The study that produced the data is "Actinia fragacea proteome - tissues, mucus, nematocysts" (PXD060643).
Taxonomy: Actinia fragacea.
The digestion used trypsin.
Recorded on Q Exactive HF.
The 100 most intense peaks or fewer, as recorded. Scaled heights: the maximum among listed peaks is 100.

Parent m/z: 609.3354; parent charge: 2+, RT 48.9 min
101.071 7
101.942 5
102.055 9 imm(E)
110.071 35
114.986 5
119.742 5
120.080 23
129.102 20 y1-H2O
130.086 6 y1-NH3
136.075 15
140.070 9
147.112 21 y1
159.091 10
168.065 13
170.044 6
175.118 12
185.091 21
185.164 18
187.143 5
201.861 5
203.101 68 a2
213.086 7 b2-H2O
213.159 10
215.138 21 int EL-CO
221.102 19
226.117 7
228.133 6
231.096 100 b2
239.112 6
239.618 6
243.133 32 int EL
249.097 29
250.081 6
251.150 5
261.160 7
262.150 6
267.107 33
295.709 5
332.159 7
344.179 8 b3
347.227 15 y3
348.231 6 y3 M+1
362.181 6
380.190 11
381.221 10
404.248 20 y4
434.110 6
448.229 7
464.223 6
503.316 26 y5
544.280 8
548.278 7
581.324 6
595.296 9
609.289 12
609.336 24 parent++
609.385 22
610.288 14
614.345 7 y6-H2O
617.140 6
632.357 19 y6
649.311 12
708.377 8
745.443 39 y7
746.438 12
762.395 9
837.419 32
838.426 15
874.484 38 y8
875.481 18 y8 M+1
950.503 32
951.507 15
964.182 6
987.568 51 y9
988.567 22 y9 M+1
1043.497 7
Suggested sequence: TELEIEVGSLK
Estimated confidence: 99%
Mods: none; Calculated monoisotopic mass: 1216.6551 Da; Precursor error: +1.0 ppm; Share of listed intensity explained: 48%; Bond coverage: 8 of 10; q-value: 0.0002; Protein match: Major antigen-like (LOC116302482, A0A6P8ILJ0)